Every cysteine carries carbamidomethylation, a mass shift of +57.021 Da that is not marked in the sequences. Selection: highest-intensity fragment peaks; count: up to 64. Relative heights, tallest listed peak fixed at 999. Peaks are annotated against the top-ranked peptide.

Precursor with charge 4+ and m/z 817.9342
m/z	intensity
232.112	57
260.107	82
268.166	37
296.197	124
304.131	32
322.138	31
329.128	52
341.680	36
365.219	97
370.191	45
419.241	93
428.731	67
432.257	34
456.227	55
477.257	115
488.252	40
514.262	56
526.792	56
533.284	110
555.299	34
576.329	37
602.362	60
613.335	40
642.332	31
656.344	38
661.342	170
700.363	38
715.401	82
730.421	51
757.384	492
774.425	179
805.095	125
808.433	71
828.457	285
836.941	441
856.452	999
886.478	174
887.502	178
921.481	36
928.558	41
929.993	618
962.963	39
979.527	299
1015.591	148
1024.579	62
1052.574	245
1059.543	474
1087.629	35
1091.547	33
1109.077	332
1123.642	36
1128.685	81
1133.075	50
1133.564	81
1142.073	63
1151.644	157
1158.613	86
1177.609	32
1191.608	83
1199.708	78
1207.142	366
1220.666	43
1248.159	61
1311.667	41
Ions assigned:
419.241 y3 +PFR
533.284 y4 +N
661.342 y5 +Q
774.425 y6 +L
1087.629 y9 +TVL
715.401 y12 2+ +RGE
808.433 y14 2+ +AD
836.941 y15 2+ +G
886.478 y16 2+ +V
929.993 y17 2+ +S
979.527 y18 2+ +V
1059.543 y19 2+ +C
1109.077 y20 2+ +V
1158.613 y21 2+ +V
1207.142 y22 2+ +P
805.095 y22 3+
514.262 b4
613.335 b5 +V
700.363 b6 +S
757.384 b7 +G
856.452 b8 +V
428.731 b8 2+
477.257 b9 2+ +P
1052.574 b10 +V
526.792 b10 2+
1151.644 b11 +V
576.329 b11 2+
1311.667 b12 +C
656.344 b12 2+
1091.547 b21 2+
1142.073 b22 2+ +T
1191.608 b23 2+ +V
1248.159 b24 2+ +L
921.481 y17-NH3 2+
341.680 b6-H2O 2+
370.191 b7-H2O 2+
1133.075 b22-H2O 2+
1133.564 b22-NH3 2+
828.457 a8
1024.579 a10
1123.642 a11
232.112 internal VC-CO
260.107 internal VC
296.197 internal VPV
456.227 internal PVVC
555.299 internal PVVCV
642.332 internal PVVCVS
Candidate: RVEEVSGVPVVCVSVGADRGETVLLQNPFR, 99%
Mods: only the fixed ones | Formula: C141H234N42O45S | Monoisotopic mass: 3267.7034 Da | Share of listed intensity explained: 87% | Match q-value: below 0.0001 | From protein: Adenylosuccinate synthetase (purA, Q1D936) | Residues: 406-435 | Taxon: Myxococcus xanthus | Order not fixed by the main ion series: R1-E4, A17-D18, R19-E21, P28-R30

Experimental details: The sample analysed here came from Myxococcus xanthus DK 1622. For digestion, trypsin was used. Source instrument: Q Exactive.